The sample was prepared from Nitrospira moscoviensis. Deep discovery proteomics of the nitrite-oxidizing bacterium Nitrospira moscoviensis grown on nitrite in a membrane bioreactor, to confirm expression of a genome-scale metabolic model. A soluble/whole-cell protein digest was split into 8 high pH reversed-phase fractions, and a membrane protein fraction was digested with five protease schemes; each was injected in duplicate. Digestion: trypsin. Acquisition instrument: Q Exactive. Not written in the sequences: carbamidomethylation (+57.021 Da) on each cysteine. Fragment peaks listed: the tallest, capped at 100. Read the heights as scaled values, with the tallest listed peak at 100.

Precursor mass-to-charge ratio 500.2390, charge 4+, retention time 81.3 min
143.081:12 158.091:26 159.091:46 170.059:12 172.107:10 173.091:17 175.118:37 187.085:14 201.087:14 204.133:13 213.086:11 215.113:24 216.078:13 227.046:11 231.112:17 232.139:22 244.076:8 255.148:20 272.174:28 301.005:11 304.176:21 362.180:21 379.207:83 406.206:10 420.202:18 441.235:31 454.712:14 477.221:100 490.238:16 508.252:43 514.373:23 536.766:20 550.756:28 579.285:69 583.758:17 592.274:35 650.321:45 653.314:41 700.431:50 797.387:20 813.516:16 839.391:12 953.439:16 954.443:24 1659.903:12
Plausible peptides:
  FRHPDWNFTFAAEFGR - 99%
Calculated monoisotopic mass: 1996.9333 Da | Cleavages seen: 13 of 15 | Source protein: ATP-citrate lyase, beta subunit (aclB, A0A0K2G827) | Protein positions: 216-231 | Species: Nitrospira moscoviensis | Observed mass: 1996.927 Da | Residues the ladder does not order: F1-R2, P4-D5
Fragment assignments: 477.221 b7^2, 379.207 y3, 579.285 y5, 159.091 imm. W, 650.321 y6, 508.252 y4, 653.314 b5, 175.118 y1, 592.274 b9-18^2, 441.235 b3, 550.756 b8^2, 158.091 y1-17, 215.113 y2-17, 232.139 y2, 304.176 b2, 362.180 y3-17, 797.387 y7, 420.202 b6^2, 173.091 internal AE-28, 490.238 y4-18, 953.439 b7, 201.087 internal AE, 839.391 b6, 143.081 internal AA, 213.086 internal PD